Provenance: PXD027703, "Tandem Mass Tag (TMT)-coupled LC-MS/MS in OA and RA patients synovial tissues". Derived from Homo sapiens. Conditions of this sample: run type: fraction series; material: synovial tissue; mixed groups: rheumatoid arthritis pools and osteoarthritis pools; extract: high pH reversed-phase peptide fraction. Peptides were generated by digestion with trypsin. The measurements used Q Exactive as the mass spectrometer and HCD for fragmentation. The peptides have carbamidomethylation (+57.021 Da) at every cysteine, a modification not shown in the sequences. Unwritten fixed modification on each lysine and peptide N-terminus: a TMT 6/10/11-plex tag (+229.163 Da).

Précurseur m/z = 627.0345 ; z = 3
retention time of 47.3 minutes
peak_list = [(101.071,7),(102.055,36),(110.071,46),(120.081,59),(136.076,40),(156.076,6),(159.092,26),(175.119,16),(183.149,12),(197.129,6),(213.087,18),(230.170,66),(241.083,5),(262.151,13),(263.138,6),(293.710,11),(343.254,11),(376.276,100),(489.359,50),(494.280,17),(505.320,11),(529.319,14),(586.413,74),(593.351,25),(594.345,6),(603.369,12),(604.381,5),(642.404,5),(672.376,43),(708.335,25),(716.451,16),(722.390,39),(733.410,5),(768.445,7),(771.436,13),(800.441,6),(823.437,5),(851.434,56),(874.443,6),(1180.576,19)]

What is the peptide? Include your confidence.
{"TYVEEITDLPIK": "99%"}

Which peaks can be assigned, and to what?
{"102.06": "imm. E", "136.08": "imm. Y", "230.17": "tag ion", "263.14": "YV internal", "293.71": "y3++", "376.28": "y1", "489.36": "y2", "494.28": "b2", "586.41": "y3", "593.35": "b3", "722.39": "b4", "823.44": "a5", "851.43": "b5"}

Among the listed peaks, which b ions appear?
b2, b3, b4 and b5.

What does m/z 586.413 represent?
What appears at m/z 586.413 is y3, namely the last 3 residues (PIK), charge 1+.